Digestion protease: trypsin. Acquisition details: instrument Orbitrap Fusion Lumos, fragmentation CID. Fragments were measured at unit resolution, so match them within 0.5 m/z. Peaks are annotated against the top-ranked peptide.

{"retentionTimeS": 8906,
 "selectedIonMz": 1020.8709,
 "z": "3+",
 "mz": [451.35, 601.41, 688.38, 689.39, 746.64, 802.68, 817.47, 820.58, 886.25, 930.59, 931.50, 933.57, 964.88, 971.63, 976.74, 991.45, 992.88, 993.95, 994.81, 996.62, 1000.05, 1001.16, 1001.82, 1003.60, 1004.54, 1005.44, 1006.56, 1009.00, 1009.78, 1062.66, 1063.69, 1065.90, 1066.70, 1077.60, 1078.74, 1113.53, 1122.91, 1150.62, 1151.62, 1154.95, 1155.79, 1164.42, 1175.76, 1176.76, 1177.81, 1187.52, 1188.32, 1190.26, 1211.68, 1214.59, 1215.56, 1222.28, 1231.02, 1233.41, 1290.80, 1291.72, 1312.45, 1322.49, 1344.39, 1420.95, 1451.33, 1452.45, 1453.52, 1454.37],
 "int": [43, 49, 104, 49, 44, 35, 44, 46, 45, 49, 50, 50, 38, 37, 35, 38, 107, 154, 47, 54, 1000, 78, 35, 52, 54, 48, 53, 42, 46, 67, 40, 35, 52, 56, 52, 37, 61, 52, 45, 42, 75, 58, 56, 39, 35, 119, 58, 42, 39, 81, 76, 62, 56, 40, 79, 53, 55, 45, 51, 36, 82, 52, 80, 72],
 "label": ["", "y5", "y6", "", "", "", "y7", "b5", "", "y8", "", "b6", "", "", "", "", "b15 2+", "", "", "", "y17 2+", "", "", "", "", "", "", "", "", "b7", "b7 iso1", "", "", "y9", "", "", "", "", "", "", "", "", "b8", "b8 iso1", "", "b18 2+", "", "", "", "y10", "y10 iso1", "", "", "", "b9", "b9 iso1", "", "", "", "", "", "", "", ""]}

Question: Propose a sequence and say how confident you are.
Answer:
#1 (+304.21)-ITGMLLEIDNSELLHM(+15.99)LESPESLR (near certain, 99%)

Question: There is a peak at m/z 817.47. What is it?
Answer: m/z 817.47 is identified as y7, representing the last 7 residues (ESPESLR), charge 1+.

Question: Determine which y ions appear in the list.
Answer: y5, y6, y7, y8, y9, y10 and y17.

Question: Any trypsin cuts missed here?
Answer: No site was missed.